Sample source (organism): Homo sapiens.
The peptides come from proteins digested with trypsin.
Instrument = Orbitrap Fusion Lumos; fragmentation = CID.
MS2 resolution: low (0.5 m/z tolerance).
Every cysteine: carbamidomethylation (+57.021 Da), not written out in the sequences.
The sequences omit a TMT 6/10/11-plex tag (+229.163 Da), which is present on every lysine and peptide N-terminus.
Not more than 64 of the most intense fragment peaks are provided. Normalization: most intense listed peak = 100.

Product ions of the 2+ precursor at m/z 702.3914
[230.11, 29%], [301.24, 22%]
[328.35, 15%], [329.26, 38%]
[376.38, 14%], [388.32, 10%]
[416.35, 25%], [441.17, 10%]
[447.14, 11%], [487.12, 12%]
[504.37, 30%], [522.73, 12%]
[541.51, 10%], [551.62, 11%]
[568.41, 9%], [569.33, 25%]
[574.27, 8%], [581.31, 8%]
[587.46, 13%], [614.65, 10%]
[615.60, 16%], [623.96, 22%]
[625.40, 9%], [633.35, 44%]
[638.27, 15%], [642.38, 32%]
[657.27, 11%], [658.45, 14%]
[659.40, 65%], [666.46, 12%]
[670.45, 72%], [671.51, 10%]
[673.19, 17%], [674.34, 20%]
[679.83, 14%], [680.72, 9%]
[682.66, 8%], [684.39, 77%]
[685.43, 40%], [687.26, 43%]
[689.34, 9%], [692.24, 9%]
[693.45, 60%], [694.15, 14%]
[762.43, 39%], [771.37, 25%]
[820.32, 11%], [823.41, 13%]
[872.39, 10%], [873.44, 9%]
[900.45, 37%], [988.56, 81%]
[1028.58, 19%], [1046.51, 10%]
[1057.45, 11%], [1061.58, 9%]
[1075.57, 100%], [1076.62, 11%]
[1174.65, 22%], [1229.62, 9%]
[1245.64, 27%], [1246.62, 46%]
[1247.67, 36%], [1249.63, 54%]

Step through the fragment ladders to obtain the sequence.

The precursor at m/z 702.3914 with charge 2+ has a neutral mass of 1402.768 Da.

Series: y; read from: C-terminus; start: water plus a proton (19.018):
y1 376.38: +357.36 = K(+229.16)
y2 504.37: +127.99 = Q
y3 633.35: +128.98 = E
y4 762.43: +129.08 = E
y6 988.56: +226.13 = possibly E + P, or L/I + L/I
y7 1075.57: +87.01 = S
MH+ exceeds the last y ion by 328.21, corresponding to V with the terminal +229.16

Start at 1.007 (a proton) and follow the b series from the N-terminus:
b1 329.26: +328.25 = V with the terminal +229.16
b2 416.35: +87.09 = S
b4 642.38: +226.03 = possibly E + P, or L/I + L/I
b5 771.37: +128.99 = E
b6 900.45: +129.08 = E
b7 1028.58: +128.13 = Q
Last b ion to MH+ minus water: 357.18 = K(+229.16)

Result: VS{226.03}EEQK, incomplete where a mass is shown.

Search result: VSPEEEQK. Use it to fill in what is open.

226.03 Da is PE, whose residues add up to 226.095.
Calculated mass 1402.771 Da; observed 1402.768 Da.

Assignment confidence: secure, 99%
Peak identities:
1075.57	y7
988.56	y6
693.45	precursor-H2O++
633.35	y3
762.43	y4
329.26	b1
900.45	b6
642.38	b4
504.37	y2
771.37	b5
416.35	b2
301.24	a1
1028.58	b7
376.38	y1
1076.62	y7 isotope
388.32	a2